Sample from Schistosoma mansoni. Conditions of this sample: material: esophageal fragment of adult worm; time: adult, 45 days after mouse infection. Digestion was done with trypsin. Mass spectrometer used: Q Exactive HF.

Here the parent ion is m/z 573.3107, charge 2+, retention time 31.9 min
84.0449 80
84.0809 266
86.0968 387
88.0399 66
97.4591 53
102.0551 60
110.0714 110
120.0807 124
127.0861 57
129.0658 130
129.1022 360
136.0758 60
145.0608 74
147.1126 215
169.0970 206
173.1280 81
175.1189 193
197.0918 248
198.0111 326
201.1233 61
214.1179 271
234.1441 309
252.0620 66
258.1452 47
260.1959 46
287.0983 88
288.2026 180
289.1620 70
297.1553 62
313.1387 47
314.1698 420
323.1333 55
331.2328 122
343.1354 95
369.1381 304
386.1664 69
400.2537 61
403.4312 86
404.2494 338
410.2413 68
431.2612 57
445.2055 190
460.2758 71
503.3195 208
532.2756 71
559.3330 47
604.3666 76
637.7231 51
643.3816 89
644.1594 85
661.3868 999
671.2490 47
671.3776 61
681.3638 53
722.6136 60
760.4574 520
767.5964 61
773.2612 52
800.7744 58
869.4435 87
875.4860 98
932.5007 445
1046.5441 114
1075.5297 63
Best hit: VNGDVGTVGISK (0.99)
Chemical formula: C48H84N14O18; Precursor error: -1.7 ppm; Intensity explained: 59%; Bonds covered: 10 of 11; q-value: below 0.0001; Protein match: Glycine cleavage system H protein (A0A3Q0KRX6); Species: Schistosoma mansoni; Observed mass: 1144.607 Da; Residues whose order the peaks leave open: G9-I10
Explained peaks: 84.0809 (Imm-K-NH3), 86.0968 (Imm-L/I), 88.0399 (Imm-D), 129.1022 (y1-H2O), 147.1126 (y1), 173.1280 (int(TV-CO)), 197.0918 (b2-NH3), 201.1233 (int(TV)), 214.1179 (b2), 234.1441 (y2), 258.1452 (int(VGT)), 287.0983 (int(NGD)), 369.1381 (b4-NH3), 386.1664 (b4), 404.2494 (y4), 503.3195 (y5), 604.3666 (y6), 643.3816 (y7-H2O), 661.3868 (y7), 760.4574 (y8), 875.4860 (y9), 932.5007 (y10), 1046.5441 (y11)